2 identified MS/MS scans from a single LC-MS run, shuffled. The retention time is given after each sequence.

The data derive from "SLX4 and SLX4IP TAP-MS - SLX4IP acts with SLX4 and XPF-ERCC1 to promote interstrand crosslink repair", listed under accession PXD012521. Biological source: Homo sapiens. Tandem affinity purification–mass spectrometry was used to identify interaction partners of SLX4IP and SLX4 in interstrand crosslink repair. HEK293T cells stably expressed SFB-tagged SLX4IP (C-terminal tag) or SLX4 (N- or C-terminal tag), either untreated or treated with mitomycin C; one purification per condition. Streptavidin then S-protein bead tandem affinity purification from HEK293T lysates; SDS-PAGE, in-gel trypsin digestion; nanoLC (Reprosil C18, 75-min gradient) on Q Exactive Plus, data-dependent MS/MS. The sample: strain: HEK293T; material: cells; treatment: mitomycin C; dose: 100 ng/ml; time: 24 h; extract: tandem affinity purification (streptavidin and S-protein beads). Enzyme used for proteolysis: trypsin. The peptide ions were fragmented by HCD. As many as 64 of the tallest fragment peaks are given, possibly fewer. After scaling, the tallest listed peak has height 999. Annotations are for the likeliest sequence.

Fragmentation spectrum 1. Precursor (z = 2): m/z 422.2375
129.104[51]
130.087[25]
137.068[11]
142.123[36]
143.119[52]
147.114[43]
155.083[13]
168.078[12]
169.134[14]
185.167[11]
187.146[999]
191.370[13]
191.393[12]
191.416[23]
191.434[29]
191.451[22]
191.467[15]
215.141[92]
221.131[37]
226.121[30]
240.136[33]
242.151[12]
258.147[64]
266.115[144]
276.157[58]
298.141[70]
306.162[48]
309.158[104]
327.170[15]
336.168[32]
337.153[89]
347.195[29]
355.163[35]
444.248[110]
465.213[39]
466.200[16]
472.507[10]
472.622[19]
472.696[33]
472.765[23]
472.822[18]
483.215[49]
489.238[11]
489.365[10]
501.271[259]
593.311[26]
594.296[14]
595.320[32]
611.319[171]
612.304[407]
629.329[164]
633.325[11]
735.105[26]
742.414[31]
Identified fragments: 147.114 y(1) +K, 276.157 y(2) +E, 347.195 y(3) +A, 444.248 y(4) +P, 501.271 y(5) +G, 629.329 y(6) +Q, 742.414 y(7) +L, 215.141 b(2) +TL, 129.104 y(1)-H2O, 130.087 y(1)-NH3, 258.147 y(2)-H2O, 611.319 y(6)-H2O, 612.304 y(6)-NH3, 306.162 y(6)-H2O^2+, 187.146 a(2), 155.083 int. GP, 226.121 int. GPA, 242.151 int. LQ, 298.141 int. PAE, 355.163 int. GPAE
Proposed peptides:
1) TLQGPAEK: 0.99
Eluted at 7.1 min

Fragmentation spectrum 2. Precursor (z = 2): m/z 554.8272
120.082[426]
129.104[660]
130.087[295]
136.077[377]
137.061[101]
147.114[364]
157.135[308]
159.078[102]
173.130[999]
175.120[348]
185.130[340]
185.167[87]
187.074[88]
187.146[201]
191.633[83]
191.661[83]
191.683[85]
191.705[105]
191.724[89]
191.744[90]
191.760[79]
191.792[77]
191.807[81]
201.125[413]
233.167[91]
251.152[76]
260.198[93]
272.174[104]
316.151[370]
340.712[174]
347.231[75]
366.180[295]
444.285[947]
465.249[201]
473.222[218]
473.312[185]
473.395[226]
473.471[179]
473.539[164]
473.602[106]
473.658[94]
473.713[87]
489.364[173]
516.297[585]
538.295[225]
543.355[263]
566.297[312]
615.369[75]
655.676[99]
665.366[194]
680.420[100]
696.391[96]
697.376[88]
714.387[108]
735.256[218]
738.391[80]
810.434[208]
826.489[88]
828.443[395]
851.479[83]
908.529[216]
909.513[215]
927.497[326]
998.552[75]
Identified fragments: 147.114 y(1) +K, 260.198 y(2) +L, 347.231 y(3) +S, 444.285 y(4) +P, 543.355 y(5) +V, 680.420 y(6) +H, 340.712 y(6)^2+, 908.529 y(8) +DL, 201.125 b(2) +SL, 316.151 b(3) +D, 566.297 b(5) +LH, 665.366 b(6) +V, 129.104 y(1)-H2O, 130.087 y(1)-NH3, 173.130 a(2), 366.180 int. DLH, 465.249 int. DLHV
Proposed peptides:
1) SLDLHVPSLK: 0.99
Eluted at 43.8 min